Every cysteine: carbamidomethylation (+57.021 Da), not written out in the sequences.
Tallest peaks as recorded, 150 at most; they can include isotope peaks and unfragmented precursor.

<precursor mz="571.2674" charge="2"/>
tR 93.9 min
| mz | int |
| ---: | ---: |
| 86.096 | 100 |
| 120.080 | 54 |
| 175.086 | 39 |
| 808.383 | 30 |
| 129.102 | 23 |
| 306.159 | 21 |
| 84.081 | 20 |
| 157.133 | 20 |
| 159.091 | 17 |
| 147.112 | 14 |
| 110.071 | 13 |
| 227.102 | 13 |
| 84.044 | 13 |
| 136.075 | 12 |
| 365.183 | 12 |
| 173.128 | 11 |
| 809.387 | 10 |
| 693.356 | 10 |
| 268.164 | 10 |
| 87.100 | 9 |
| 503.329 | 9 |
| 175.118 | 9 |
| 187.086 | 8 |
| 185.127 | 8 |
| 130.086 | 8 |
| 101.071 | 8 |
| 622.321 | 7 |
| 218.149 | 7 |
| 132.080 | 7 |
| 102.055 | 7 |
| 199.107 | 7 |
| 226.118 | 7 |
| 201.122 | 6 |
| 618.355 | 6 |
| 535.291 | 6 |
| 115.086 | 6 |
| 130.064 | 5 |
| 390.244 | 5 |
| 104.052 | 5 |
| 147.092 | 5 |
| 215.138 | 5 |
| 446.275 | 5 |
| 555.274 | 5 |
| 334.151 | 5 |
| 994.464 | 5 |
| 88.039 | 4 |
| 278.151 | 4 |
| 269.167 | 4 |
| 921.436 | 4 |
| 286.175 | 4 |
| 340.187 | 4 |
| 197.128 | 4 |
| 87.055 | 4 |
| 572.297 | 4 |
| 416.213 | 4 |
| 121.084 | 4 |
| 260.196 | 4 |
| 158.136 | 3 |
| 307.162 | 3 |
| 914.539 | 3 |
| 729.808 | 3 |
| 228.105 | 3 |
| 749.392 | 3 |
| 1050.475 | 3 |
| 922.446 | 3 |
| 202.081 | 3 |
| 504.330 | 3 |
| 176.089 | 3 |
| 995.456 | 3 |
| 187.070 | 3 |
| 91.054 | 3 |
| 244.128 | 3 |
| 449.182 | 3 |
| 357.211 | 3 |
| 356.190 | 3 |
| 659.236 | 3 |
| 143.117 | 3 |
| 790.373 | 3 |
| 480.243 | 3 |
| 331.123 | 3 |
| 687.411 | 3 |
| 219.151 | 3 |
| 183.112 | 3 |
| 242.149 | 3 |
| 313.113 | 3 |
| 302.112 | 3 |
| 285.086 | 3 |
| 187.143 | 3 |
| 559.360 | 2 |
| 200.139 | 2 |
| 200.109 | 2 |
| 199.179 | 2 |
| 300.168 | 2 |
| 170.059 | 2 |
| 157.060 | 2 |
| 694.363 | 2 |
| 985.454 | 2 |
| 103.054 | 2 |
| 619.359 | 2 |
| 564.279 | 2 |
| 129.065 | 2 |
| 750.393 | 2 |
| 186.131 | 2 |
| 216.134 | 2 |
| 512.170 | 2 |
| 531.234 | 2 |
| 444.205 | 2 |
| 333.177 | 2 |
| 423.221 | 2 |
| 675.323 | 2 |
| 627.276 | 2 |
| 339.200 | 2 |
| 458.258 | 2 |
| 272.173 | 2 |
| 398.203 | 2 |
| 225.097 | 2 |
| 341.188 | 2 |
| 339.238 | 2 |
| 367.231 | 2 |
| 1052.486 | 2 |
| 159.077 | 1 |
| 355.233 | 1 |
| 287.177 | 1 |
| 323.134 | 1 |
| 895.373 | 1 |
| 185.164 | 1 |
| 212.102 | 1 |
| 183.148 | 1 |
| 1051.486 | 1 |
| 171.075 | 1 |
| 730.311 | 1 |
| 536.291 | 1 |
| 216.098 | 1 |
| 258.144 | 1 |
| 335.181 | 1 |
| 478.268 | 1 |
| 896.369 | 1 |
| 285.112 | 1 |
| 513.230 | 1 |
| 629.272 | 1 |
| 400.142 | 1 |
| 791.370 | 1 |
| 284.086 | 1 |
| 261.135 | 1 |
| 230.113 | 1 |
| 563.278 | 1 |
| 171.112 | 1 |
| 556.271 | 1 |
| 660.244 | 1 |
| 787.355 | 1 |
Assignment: FWDASGLSMK (high, 99%)
Mods: none; Calculated monoisotopic mass: 1140.5274 Da; Bond coverage: 9 of 9; Precursor neutral mass: 1140.520 Da
Assignments: 84.081 = imm(K-NH3), 86.096 = imm(L/I), 87.100 = imm(L/I) isotope, 88.039 = imm(D), 104.052 = imm(M), 120.080 = imm(F), 121.084 = imm(F) isotope, 129.102 = y1-H2O+, 130.086 = y1-NH3+, 143.117 = int. GL-CO, 147.112 = y1+, 159.077 = int. AS, 159.091 = imm(W), 171.112 = int. GL, 173.128 = int. LS-CO, 183.112 = int. LS-H2O, 187.070 = int. DA, 201.122 = int. LS, 216.098 = int. ASG, 258.144 = int. SGL, 278.151 = y2+, 302.112 = int. WD, 306.159 = a2+, 307.162 = a2+ isotope, 331.123 = int. DASG, 334.151 = b2+, 365.183 = y3+, 449.182 = b3+, 478.268 = y4+, 535.291 = y5+, 536.291 = y5+ isotope, 622.321 = y6+, 693.356 = y7+, 694.363 = y7+ isotope, 790.373 = y8-H2O+, 791.370 = y8-H2O+ isotope, 808.383 = y8+, 809.387 = y8+ isotope, 994.464 = y9+

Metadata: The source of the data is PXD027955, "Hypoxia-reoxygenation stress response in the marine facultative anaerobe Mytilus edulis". Organism: Mytilus edulis. The sample: material: digestive gland mitochondria; extract: phosphoprotein enrichment; treatment: hypoxia-reoxygenation (10 min anoxia, 15 min reoxygenation). Proteins were cut into peptides with trypsin. Instrument | Q Exactive.